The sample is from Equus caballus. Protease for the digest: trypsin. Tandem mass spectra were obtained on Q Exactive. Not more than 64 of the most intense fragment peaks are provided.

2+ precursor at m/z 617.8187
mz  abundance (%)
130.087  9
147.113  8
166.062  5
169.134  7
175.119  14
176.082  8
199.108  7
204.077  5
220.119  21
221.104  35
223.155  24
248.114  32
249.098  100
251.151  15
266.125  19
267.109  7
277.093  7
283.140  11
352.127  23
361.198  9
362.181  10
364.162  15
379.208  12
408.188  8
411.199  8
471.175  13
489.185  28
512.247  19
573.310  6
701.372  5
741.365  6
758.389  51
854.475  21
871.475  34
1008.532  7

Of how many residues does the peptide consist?
Length: 11 residues.

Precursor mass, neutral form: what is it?
By the relation M = (m/z − 1.00728) × 2, M is 1233.623 Da.

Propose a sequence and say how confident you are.
- PEHLGQNGVQR (very strong)

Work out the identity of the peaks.
y1	175.119
a2	199.108
b3	364.162
y5	573.310
y6	701.372
y7-17	741.365
y7	758.389
y8	871.475
y9	1008.532

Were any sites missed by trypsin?
Missed sites: 0.